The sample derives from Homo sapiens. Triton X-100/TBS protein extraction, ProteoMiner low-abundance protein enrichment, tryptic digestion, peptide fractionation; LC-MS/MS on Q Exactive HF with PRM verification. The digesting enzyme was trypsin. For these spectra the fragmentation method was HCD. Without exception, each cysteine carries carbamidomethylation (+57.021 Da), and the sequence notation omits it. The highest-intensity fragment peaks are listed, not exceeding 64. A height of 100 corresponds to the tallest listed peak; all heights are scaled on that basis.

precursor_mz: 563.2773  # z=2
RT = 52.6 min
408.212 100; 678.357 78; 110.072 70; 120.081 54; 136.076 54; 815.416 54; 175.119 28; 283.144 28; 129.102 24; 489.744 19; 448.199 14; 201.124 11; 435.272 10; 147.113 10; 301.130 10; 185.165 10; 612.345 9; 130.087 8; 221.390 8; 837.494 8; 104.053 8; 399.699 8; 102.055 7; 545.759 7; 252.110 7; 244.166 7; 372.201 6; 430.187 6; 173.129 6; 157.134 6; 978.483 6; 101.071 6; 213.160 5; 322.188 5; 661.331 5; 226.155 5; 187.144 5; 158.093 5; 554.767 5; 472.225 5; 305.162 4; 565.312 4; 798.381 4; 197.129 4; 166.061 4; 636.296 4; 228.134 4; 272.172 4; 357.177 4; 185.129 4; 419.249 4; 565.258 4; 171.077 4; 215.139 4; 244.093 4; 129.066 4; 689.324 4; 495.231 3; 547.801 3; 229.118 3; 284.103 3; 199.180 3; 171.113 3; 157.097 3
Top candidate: FYHNELFR
Posterior probability: 0.99
Calculated monoisotopic mass: 1124.5403 Da
Precursor error: -0.2 ppm
Share of listed intensity explained: 72%
Protein's organism: Homo sapiens
Peak labels:
ion	m/z
immonium E	102.055
immonium H	110.072
immonium F	120.081
immonium Y	136.076
y1-NH3	158.093
y1	175.119
internal-NE	244.093
internal-HN	252.110
a2	283.144
internal-YH	301.130
y2-NH3	305.162
y2	322.188
internal-NEL	357.177
y6-NH3²⁺	399.699
y6²⁺	408.212
b3-H2O	430.187
y3	435.272
b3	448.199
y7²⁺	489.744
prec-NH3²⁺	554.767
y5-NH3	661.331
y5	678.357
y6	815.416
y7	978.483